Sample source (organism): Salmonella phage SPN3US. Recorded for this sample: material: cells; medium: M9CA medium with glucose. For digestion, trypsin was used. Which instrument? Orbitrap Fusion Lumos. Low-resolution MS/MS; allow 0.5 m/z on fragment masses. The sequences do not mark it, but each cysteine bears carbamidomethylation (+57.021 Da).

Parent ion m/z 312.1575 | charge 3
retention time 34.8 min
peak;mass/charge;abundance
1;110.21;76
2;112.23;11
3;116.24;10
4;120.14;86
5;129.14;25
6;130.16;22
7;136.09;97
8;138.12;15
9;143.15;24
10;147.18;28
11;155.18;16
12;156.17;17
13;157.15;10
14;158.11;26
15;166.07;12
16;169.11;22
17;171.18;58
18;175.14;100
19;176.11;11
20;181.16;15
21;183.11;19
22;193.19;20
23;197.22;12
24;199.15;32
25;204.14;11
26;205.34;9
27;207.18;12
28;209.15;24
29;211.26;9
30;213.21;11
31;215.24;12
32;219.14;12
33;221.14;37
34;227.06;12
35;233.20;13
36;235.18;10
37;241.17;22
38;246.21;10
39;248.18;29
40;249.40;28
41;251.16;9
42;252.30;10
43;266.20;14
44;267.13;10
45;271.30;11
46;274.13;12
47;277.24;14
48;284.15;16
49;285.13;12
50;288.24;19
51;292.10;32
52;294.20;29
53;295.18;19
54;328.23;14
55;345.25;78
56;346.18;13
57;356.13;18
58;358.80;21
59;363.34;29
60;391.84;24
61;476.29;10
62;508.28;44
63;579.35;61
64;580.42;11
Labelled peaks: 175.14 [y1], 288.24 [y2], 345.25 [y3], 508.28 [y4], 579.35 [y5], 358.80 [y6++], 219.14 [b2], 356.13 [b3], 328.23 [a3 or y3-NH3], 110.21 [immonium H], 136.09 [immonium Y], 580.42 [y5 13C]
Leading candidate: AM[Oxidation]HAYGLR, probability 99%
Modifications: oxidation on M2 | Precursor error: +1.7 ppm | Bond coverage: 6 of 7 | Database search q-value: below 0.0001 | Protein: DNA-directed RNA polymerase (SPN3US_0034, G5DEC7) | Residues: 199-206 | Neutral mass: 933.451 Da | Residues the ladder does not order: A1-M2